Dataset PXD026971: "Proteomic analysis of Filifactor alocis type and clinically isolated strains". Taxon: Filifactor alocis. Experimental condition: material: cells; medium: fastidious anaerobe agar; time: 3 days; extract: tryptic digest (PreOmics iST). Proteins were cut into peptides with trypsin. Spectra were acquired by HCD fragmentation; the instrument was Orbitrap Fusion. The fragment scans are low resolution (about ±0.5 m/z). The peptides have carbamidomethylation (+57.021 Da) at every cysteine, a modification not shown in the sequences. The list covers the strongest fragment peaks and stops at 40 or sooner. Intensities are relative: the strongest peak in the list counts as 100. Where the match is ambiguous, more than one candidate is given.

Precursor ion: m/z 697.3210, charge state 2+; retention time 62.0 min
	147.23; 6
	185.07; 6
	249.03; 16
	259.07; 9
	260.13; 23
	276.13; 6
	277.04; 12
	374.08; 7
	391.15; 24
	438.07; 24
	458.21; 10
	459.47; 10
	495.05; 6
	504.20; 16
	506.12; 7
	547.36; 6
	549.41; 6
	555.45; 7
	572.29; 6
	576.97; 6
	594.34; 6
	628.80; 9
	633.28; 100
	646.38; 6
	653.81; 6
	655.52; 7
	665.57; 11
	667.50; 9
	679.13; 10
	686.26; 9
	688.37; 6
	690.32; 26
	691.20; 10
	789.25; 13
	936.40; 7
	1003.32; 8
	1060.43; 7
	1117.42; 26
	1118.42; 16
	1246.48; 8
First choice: M(ox)EGGDVVWIDEK [0.99]
PTMs: oxidation on M1 | Molecular formula: C60H92N14O22S | Theoretical neutral mass: 1392.6231 Da | Error: +3.1 ppm | Intensity explained: 45% | Cleavages seen: 9 of 11 | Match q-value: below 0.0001
Fragment annotation:
- y1, 147.23
- y2, 276.13
- y4, 504.20
- y5, 690.32
- y6, 789.25
- y9, 1060.43
- y10, 1117.42
- y11, 1246.48
- b2, 277.04
- b5, 506.12
- b10, 1118.42
- y3-NH3, 374.08
- b7-H2O, 686.26
- a2, 249.03
- y2-NH3 or b2-H2O, 259.07
- y3 or b4, 391.15
- b9 or y8, 1003.32
- precursor-H2O^2+, 688.37
- y5 iso1, 691.20